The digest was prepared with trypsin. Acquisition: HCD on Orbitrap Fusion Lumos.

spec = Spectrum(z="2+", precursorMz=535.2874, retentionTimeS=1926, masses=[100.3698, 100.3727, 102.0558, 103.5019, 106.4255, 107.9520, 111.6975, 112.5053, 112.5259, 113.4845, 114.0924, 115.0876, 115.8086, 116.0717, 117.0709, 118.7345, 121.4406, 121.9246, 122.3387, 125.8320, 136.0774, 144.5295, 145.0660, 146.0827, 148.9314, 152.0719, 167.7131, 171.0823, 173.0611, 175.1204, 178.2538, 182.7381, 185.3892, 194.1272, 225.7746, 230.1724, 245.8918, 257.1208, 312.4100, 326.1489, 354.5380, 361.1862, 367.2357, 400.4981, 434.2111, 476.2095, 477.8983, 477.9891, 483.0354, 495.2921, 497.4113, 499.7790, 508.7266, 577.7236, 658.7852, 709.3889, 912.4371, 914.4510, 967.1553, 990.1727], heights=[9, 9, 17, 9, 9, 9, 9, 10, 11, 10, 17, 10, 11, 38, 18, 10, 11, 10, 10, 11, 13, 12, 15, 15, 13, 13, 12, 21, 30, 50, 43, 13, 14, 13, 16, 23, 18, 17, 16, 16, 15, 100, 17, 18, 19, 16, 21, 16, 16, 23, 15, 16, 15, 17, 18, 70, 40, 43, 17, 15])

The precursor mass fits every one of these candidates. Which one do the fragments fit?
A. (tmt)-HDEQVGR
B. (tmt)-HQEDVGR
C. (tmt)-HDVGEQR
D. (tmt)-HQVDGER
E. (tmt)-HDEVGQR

D = (tmt)-HQVDGER. Compare the matched b and y ions: 2 for A, 3 for B, 2 for C, 6 for D and 2 for E.

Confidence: 95%
Ions assigned:
361.1862  y_3
709.3889  b_4
175.1204  y_1
495.2921  b_2
230.1724  intact tag
102.0558  imm E
367.2357  b_1
476.2095  y_4